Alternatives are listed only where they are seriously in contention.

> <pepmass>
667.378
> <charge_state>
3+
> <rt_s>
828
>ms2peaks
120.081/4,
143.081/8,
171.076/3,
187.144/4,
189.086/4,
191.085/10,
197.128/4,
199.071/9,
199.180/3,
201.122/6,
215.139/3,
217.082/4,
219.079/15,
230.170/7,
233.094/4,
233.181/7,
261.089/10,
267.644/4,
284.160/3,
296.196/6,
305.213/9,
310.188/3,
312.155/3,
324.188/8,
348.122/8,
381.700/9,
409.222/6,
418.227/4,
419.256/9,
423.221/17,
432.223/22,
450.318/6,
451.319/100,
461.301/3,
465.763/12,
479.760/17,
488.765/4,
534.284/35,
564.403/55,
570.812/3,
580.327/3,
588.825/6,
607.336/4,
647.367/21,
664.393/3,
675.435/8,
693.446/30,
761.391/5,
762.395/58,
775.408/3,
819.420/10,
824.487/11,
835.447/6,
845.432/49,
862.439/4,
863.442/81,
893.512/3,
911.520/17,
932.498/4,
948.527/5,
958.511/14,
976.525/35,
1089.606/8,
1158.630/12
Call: [+304.2071]-NDLDTLLSMEIK[+304.2071] (99%)
Bond coverage: 11 of 11 | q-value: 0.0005 | From protein: Engulfment and cell motility protein 1 (ELMO1, Q92556) | Organism: Homo sapiens | Stretches of unproven order: none
Interpreted peaks: internal TL-CO at 187.144, internal DT-CO at 189.086, internal SM-CO at 191.085, internal TL-H2O at 197.128, internal DT-H2O at 199.071, internal LS at 201.122, internal TL at 215.139, internal DT at 217.082, internal SM at 219.079, internal ME-CO at 233.094, internal ME at 261.089, intact tag at 305.213, internal SME at 348.122, b1 at 419.256, y1 at 451.319, b2 at 534.284, y2 at 564.403, b3 at 647.367, y3-H2O at 675.435, y3 at 693.446, b4 at 762.395, y4 at 824.487, a5 at 835.447, b5-H2O at 845.432, b5 at 863.442, y5-H2O at 893.512, y5 at 911.520, a6 at 948.527, b6-H2O at 958.511, b6 at 976.525, b7 at 1089.606, b8-H2O at 1158.630

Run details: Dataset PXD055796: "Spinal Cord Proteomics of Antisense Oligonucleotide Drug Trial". Sample species: Homo sapiens. Sample conditions: run type: fraction series; material: spinal cord tissue; extract: high-pH reversed-phase peptide fraction; fraction: 87. Digestion enzyme: trypsin. Note that the data were acquired on Orbitrap Astral with HCD fragmentation.